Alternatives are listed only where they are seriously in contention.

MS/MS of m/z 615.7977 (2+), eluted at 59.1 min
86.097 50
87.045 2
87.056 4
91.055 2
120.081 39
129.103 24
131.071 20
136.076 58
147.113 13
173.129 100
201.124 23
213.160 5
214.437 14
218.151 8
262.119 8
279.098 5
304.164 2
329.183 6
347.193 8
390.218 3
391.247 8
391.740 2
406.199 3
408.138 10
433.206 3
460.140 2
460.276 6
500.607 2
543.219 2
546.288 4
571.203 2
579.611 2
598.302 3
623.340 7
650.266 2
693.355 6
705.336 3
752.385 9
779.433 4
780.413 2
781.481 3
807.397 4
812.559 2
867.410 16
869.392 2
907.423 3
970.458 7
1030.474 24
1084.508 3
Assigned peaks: y1 +K 147.113; y2 +A 218.151; y3 +E 347.193; y4 +L 460.276; y5 +Y 623.340; y6 +E 752.385; y7 +D 867.410; y8 +Y 1030.474; b2 +SL 201.124; y1-18 129.103; y3-18 329.183; a2 173.129; int(YD) 279.098; int(EYL) 406.199; int(YDE) 408.138; int(YDEY) 571.203; imm. L/I 86.097; imm. Y 136.076
Sequences that fit:
1) SLYDEYLEAK 99%
PTMs: none | Elemental formula: C56H83N11O20 | Precursor error: -0.6 ppm | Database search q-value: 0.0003 | Protein match: Eukaryotic translation initiation factor 3 subunit C (PF3D7_1206200, Q8I5Y3) | Residues: 630-639 | Species: Plasmodium falciparum | Stretches of unproven order: S1-L2

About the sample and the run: The sample under study is from Plasmodium falciparum 3D7. Sample details: strain: 3D7. Digestion: trypsin. Spectra were recorded on Q Exactive HF-X using HCD fragmentation.